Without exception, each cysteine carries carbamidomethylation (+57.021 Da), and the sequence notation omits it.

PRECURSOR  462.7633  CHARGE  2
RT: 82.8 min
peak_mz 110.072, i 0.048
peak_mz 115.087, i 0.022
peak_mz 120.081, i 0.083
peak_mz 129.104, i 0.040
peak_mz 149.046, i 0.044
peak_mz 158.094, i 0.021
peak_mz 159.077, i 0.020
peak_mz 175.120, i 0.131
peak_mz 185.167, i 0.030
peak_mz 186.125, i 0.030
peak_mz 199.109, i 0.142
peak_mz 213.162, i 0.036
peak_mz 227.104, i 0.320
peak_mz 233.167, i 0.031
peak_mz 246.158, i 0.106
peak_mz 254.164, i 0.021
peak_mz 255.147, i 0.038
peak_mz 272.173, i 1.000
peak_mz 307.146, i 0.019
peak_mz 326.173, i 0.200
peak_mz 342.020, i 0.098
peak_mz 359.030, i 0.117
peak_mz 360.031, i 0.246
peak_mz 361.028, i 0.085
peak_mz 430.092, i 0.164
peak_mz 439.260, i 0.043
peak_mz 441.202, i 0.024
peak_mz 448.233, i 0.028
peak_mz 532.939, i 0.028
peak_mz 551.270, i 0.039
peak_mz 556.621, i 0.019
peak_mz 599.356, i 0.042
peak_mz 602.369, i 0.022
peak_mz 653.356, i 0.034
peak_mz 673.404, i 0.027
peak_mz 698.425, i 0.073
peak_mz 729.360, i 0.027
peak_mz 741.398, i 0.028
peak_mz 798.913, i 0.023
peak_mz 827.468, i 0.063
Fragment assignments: 175.12 -> y1, 272.17 -> y2, 599.36 -> y5, 698.43 -> y6, 827.47 -> y7, 227.10 -> b2, 326.17 -> b3, 439.26 -> b4, 653.36 -> b6, 158.09 -> y1-NH3, 254.16 -> y2-H2O, 255.15 -> y2-NH3, 199.11 -> a2, 185.17 -> int(VL-CO), 213.16 -> int(VL)
Assignment: PEVLVDPR
Match confidence: high, 99%
Mods: none; Formula: C41H69N11O13; Monoisotopic mass: 923.5076 Da; Precursor error: +4.8 ppm; Bond coverage: 6 of 7; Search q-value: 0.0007; Protein's organism: Homo sapiens; Peptide ends: one end was not made by the enzyme; Order taken from the database: V5-D6

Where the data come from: The specimen is from Homo sapiens. Conditions of this sample: material: RNA pull-down eluate; treatment: bait: biotinylated sense HILPS RNA. Protein cleavage by trypsin. Note that the data were acquired on Q Exactive with HCD fragmentation.